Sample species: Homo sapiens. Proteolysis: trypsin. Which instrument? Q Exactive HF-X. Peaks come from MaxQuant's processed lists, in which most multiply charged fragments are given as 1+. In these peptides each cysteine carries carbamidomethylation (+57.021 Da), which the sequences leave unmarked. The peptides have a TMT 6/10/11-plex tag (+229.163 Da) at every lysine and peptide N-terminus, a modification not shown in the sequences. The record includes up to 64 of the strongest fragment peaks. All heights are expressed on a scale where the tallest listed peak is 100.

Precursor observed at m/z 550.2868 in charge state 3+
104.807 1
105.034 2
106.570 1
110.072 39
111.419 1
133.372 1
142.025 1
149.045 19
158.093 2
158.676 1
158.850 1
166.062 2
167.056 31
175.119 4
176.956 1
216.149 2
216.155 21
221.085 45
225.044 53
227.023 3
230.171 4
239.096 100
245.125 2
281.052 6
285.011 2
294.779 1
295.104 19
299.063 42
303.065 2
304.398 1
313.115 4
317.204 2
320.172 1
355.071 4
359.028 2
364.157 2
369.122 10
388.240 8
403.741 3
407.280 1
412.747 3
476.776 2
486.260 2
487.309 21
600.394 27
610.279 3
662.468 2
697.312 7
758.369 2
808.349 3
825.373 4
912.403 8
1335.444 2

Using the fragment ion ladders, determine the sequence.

A neutral mass of 1647.839 Da follows from the precursor at m/z 550.2868 with charge 3+.

Start at 19.018 (water plus a proton) and follow the y series from the C-terminus:
y1 175.119: +156.101 = R
y(n) 610.279: +435.160 = residues not identified by this step
y(n) 697.312: +87.033 = S
y(n) 825.373: +128.061 = Q
y(n) 912.403: +87.030 = S
The last y ion falls 736.44 short of MH+, which corresponds to residues not identified by this step

The b ions, taken from the N-terminus, build up from a proton (1.007):
b1 317.204: +316.197 = S with the terminal +229.16
b2 388.240: +71.036 = A
b3 487.309: +99.069 = V
b4 600.394: +113.085 = L/I

The complement of y 912.403 lies 137.06 from b 600.394: H

Putting the steps together: SAVLHSQS[435.160]R. This is not a full sequence. Read L as L or I.

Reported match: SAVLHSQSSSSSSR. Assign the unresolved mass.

The gap of 435.160 is SSSSS, calculated 435.160.
Peptide mass: 1647.838 Da (calculated).

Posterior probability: 99%
Assignments:
* 110.07 = immonium H
* 600.39 = b4+
* 487.31 = b3+
* 388.24 = b2+
* 912.40 = y9+
* 697.31 = y7+
* 230.17 = intact tag
* 825.37 = y8+
* 175.12 = y1+
* 403.74 = b6-H2O++
* 412.75 = b6++
* 610.28 = y6+
* 808.35 = y8-NH3+
* 317.20 = b1+
* 245.13 = y2-NH3+
* 476.78 = b7++
* 158.09 = y1-NH3+